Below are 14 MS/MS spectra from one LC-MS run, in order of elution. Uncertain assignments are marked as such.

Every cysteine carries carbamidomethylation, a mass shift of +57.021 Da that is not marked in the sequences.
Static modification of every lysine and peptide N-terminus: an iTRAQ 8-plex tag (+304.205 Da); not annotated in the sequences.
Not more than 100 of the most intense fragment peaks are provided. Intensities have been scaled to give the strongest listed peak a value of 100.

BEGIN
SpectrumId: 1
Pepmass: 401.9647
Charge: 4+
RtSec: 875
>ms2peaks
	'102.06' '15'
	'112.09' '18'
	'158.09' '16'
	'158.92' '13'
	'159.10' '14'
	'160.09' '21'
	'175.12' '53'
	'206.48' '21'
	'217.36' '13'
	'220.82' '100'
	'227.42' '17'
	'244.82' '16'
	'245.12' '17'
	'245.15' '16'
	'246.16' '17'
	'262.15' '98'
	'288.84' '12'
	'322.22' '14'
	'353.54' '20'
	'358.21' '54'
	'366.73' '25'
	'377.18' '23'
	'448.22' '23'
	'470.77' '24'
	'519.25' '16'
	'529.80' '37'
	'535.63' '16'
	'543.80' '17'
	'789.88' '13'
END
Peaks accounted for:
Imm-E: 102.06
Imm-R-NH3: 112.09
y1-NH3: 158.09
y1: 175.12
b2 3+: 206.48
b3 3+: 244.82
y2-NH3: 245.12
y2: 262.15
b3-NH3 2+: 358.21
b3 2+: 366.73
y3: 377.18
y4: 448.22
b6-NH3 2+: 470.77
y5: 519.25
b7 2+: 543.80
Candidate peptides:
1. RRDPAGEAADSR - 90%

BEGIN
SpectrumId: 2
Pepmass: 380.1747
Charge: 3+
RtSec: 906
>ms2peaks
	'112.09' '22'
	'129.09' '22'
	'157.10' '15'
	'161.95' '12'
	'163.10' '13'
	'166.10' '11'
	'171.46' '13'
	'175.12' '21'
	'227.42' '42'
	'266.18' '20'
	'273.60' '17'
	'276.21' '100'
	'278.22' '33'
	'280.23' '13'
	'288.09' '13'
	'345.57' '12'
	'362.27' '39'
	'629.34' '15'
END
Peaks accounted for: nothing assigned
Candidate peptides: unidentified

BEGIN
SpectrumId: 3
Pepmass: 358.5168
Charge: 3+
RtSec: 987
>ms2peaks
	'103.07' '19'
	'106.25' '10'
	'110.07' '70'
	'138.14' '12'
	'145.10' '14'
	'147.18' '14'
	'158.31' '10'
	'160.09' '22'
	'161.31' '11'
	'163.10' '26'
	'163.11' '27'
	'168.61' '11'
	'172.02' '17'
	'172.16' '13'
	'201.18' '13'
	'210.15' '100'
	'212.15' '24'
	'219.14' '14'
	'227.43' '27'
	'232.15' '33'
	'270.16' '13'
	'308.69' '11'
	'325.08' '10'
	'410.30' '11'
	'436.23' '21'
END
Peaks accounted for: nothing assigned
Candidate peptides: unknown

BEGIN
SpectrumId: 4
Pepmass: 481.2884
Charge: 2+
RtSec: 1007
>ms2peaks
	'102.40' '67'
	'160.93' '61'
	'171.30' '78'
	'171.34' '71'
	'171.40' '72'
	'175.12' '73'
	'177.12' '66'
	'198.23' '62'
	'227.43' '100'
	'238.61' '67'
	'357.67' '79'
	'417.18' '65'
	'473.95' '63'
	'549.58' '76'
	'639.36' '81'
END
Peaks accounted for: nothing assigned
Candidate peptides: unidentified

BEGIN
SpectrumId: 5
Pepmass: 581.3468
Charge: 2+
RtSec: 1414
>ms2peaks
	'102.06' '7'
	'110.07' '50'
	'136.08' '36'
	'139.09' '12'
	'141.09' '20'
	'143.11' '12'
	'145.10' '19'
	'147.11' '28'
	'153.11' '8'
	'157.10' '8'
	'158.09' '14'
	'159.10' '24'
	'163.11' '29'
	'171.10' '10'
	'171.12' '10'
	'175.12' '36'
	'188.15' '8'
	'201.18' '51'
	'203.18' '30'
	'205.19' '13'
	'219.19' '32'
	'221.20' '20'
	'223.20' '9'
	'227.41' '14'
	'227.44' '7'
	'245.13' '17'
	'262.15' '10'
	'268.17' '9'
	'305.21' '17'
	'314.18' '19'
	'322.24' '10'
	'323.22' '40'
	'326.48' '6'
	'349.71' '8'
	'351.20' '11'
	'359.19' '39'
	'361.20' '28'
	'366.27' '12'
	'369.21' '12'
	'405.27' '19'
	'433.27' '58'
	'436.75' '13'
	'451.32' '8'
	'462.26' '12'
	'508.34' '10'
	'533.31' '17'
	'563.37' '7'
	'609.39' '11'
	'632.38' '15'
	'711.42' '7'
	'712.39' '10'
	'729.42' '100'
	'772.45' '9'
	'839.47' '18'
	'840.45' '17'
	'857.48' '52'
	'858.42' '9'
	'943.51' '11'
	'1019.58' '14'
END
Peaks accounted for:
y1-NH3: 158.09
y1: 175.12
y2-NH3: 245.13
y2: 262.15
int. PVA: 268.17
int. ATVS: 359.19
int. PVAT: 369.21
a1: 405.27
b1: 433.27
y4: 462.26
y5: 533.31
y6: 632.38
y7-H2O: 711.42
y7-NH3: 712.39
y7: 729.42
Candidate peptides:
1. QPVATVSR - 90%

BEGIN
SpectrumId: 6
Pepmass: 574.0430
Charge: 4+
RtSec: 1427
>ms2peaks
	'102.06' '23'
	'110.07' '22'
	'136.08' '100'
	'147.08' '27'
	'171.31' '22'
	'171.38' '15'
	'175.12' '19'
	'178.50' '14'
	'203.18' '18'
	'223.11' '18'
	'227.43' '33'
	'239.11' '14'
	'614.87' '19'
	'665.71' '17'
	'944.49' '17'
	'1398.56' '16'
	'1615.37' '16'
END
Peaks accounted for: nothing assigned
Candidate peptides: unidentified

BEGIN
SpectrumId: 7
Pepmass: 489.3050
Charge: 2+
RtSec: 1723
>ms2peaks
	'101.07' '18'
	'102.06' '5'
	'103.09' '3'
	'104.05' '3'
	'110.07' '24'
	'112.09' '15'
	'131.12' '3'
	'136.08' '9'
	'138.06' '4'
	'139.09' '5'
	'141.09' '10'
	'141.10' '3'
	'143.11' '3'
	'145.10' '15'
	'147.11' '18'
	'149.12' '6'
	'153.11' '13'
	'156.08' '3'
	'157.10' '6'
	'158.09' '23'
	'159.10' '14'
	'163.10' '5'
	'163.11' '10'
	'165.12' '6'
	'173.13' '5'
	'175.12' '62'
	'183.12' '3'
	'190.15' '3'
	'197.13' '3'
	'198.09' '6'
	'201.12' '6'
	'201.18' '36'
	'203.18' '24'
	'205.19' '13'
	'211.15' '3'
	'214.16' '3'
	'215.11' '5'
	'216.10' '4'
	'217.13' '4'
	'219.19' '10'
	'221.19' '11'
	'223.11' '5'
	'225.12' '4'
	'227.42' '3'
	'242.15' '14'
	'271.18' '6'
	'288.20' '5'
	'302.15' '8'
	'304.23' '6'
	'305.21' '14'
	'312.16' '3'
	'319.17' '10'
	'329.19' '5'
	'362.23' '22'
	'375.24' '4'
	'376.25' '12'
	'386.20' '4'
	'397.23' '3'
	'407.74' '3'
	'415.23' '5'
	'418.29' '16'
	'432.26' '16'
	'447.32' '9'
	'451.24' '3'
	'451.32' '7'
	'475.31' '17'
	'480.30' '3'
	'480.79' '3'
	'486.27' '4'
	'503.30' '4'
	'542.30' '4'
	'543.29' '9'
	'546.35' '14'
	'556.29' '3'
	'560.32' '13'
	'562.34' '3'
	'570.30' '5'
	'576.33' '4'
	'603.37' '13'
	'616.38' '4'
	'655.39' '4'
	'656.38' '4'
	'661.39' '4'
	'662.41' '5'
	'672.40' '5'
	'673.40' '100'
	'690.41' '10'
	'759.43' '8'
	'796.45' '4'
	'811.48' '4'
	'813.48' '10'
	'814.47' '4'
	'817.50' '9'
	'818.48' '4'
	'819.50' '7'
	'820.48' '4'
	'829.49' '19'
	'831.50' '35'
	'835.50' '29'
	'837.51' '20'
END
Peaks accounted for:
Imm-R-NH3: 112.09
y1-NH3: 158.09
y1: 175.12
int. AGS-H2O: 198.09
int. AGS: 216.10
int. LAG: 242.15
y2-NH3: 271.18
y2: 288.20
cleaved tag: 305.21
b1: 362.23
y3: 375.24
y4-NH3: 415.23
y4: 432.26
a2: 447.32
b2: 475.31
p-H2O 2+: 480.30
p-NH3 2+: 480.79
y5-NH3: 486.27
y5: 503.30
b3: 546.35
b4: 603.37
y6: 616.38
b5-H2O: 672.40
b5: 690.41
Candidate peptides:
1. GLAGSLR - 90%

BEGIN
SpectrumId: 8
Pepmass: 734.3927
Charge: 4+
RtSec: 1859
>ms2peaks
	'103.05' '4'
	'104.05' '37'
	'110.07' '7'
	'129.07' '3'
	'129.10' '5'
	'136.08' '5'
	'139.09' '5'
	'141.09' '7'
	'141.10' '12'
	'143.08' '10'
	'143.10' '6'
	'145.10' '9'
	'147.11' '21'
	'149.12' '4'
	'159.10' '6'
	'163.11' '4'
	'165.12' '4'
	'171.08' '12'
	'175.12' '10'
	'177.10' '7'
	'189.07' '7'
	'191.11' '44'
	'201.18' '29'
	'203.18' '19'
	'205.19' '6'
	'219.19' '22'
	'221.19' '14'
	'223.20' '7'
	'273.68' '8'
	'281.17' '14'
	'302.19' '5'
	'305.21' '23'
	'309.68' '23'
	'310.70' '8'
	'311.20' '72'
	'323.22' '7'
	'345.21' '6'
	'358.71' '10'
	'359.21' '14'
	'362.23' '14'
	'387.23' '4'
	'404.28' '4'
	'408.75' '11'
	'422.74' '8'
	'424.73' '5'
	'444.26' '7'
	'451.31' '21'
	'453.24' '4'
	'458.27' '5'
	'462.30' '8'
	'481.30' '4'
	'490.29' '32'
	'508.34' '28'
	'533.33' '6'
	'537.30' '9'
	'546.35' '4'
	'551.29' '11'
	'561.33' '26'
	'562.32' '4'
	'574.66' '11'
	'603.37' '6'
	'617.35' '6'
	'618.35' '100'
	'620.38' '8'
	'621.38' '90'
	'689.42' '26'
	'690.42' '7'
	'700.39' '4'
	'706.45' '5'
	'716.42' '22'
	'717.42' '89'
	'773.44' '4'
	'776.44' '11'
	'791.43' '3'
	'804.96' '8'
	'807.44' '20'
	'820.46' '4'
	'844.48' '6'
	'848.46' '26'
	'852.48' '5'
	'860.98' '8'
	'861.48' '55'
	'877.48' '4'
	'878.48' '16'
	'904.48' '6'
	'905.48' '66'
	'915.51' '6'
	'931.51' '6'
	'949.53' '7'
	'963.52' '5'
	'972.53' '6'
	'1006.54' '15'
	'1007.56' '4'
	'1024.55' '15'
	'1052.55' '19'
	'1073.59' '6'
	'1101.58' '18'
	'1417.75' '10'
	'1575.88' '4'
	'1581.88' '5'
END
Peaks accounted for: nothing assigned
Candidate peptides: none found

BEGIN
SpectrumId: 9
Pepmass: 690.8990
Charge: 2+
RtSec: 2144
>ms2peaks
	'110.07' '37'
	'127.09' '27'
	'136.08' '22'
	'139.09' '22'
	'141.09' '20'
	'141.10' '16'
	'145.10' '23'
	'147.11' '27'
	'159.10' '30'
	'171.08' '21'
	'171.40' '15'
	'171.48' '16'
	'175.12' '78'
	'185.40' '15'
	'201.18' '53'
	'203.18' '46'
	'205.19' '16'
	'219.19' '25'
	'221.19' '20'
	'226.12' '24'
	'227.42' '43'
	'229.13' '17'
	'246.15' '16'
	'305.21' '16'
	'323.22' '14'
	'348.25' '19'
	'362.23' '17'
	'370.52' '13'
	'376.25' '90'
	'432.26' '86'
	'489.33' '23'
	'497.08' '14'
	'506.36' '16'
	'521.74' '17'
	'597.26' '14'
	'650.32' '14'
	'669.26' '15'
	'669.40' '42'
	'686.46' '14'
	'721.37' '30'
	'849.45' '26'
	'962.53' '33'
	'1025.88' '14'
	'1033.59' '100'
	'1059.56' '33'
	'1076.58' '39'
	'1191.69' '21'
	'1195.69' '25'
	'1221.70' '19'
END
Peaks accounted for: nothing assigned
Candidate peptides: no reliable match

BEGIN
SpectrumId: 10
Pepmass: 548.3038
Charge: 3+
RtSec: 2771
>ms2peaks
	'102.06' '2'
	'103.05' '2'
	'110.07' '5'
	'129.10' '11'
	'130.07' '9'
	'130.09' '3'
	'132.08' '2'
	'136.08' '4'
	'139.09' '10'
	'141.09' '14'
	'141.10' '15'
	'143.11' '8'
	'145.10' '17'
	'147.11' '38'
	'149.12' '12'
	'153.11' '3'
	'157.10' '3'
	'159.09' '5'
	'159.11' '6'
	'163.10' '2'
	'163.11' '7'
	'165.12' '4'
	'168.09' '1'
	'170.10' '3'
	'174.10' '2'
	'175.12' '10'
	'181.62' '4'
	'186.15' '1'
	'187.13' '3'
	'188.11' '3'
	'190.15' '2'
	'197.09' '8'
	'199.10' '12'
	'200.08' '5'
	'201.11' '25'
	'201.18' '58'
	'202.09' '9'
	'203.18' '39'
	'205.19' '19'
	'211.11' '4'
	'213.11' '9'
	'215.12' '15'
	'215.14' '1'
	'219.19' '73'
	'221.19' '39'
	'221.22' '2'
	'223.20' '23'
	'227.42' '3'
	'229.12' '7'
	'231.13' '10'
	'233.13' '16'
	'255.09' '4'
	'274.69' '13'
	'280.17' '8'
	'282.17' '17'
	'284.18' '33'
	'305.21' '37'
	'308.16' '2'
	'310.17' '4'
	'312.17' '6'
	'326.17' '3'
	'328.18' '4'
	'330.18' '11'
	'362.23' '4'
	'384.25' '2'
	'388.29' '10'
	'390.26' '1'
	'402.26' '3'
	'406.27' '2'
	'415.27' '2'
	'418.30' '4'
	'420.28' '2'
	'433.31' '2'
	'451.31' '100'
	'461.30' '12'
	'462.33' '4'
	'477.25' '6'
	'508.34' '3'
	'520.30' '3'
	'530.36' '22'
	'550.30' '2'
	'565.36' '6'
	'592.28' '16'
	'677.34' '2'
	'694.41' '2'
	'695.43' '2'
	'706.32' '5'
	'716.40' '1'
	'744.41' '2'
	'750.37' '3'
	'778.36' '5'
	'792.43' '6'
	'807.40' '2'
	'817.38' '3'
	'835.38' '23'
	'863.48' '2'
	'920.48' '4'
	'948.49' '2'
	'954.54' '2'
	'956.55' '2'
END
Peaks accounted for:
Imm-W: 159.09
y2 2+: 274.69
cleaved tag: 305.21
b1: 362.23
y1-H2O: 433.31
y1: 451.31
b2: 477.25
y2-H2O: 530.36
b3: 592.28
y3: 695.43
a4: 750.37
b4: 778.36
b5-H2O: 817.38
b5: 835.38
Candidate peptides:
1. GDDWGIFPK - 98%

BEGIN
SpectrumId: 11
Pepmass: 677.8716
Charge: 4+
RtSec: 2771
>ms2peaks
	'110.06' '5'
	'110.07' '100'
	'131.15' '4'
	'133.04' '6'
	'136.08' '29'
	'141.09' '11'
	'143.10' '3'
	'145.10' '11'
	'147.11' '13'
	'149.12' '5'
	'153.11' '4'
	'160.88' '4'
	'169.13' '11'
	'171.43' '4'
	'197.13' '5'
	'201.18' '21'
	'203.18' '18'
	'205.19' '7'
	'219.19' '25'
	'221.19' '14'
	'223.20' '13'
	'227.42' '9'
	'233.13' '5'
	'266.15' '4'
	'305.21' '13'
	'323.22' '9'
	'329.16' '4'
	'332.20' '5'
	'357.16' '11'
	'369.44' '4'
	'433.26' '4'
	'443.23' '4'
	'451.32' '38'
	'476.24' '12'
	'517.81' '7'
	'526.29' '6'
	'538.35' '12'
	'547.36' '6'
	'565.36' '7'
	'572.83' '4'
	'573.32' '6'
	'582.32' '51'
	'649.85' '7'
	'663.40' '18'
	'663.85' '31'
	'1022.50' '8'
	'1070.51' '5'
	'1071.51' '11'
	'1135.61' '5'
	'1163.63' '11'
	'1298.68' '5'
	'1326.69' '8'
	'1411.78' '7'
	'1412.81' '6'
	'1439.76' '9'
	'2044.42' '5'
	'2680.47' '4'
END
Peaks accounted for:
Imm-H: 110.07
Imm-C(cam): 133.04
Imm-Y: 136.08
int. PV-CO: 169.13
int. PV: 197.13
cleaved tag: 305.21
y3 2+: 332.20
int. PVC: 357.16
y1: 451.32
b6 2+: 517.81
b10 3+: 526.29
b7-H2O 2+: 573.32
b7 2+: 582.32
y3: 663.40
b8 2+: 663.85
b7: 1163.63
b8: 1326.69
a9: 1411.78
b9: 1439.76
Candidate peptides:
1. RPIEFSEYIHPVCLPDK - 80%
2. another sequence or form - 20%

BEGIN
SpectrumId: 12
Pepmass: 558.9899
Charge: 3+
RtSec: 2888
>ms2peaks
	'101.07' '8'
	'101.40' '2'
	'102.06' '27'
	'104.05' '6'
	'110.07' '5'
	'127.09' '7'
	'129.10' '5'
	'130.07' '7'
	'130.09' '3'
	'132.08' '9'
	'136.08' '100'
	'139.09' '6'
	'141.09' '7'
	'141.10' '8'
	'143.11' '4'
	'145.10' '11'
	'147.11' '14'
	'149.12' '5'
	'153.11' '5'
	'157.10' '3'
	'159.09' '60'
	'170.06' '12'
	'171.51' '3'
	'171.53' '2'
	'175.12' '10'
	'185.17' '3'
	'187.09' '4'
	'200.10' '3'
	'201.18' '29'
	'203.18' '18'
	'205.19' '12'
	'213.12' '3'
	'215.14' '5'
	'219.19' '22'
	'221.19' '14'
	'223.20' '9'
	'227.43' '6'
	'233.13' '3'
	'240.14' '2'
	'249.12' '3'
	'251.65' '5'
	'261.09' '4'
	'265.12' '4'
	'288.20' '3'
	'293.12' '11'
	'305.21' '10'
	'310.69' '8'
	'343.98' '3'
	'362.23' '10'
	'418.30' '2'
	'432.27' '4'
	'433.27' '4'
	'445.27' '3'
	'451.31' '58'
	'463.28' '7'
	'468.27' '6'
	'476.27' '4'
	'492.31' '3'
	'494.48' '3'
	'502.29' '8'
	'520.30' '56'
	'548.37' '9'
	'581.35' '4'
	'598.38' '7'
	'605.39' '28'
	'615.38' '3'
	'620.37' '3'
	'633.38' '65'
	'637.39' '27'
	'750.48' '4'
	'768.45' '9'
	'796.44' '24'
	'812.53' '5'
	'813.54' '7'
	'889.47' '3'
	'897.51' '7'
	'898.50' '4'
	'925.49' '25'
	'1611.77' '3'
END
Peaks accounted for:
Imm-E: 102.06
Imm-Y: 136.08
Imm-W: 159.09
cleaved tag: 305.21
y2-NH3 2+: 310.69
b1: 362.23
b2-H2O: 445.27
y1: 451.31
b2: 463.28
a3: 492.31
b3-H2O: 502.29
b3: 520.30
a4: 605.39
b4-H2O: 615.38
y2-NH3: 620.37
b4: 633.38
y2: 637.39
y3: 750.48
a5: 768.45
b5: 796.44
b6: 925.49
Candidate peptides:
1. GTGLYELWK - 98%

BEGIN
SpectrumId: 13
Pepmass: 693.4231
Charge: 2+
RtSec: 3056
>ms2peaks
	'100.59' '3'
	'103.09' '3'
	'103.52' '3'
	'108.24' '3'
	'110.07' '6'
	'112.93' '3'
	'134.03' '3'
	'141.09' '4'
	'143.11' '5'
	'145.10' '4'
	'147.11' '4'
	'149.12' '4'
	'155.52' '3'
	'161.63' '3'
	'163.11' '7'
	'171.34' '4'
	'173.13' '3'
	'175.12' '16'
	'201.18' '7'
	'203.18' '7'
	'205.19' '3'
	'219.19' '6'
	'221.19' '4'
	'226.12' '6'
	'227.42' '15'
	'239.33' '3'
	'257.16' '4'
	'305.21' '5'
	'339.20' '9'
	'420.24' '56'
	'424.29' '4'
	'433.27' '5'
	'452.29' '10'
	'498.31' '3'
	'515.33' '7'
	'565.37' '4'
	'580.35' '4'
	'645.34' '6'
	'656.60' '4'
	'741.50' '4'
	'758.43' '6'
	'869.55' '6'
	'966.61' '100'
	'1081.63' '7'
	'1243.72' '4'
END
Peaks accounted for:
y1: 175.12
y2-NH3: 257.16
cleaved tag: 305.21
int. PGAL: 339.20
b1: 420.24
y5-NH3: 498.31
y5: 515.33
b4: 645.34
y7: 741.50
b5: 758.43
y9: 869.55
y10: 966.61
Candidate peptides:
1. DPGALLLGAVR - 90%

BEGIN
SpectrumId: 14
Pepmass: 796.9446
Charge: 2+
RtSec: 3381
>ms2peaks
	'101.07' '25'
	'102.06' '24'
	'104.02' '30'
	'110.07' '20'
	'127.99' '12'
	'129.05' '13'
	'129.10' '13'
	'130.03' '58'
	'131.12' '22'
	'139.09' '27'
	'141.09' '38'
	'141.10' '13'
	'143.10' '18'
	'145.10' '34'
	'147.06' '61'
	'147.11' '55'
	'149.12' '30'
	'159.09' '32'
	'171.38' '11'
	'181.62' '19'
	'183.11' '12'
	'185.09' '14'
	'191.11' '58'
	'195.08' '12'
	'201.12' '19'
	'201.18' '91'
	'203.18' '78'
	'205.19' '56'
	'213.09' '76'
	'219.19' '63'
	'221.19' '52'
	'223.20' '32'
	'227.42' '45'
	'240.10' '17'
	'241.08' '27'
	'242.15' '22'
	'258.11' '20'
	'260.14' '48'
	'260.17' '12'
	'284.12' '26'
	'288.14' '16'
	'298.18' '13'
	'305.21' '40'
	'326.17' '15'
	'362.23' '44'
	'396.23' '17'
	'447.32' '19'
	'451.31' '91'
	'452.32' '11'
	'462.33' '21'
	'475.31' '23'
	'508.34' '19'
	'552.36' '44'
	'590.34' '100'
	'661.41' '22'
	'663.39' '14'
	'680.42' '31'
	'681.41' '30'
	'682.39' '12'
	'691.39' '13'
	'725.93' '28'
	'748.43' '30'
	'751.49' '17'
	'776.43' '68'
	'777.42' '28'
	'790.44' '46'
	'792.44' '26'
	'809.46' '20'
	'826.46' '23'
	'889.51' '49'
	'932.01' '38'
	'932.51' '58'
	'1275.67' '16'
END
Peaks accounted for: nothing assigned
Candidate peptides: unassigned

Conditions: Taxonomy: Capra hircus. Sample conditions: strain: Anhui white goat; material: ovary; itraq mix: prepubertal and pubertal ovaries. Digestion protease: trypsin. Mass spectrometer used: Q Exactive HF.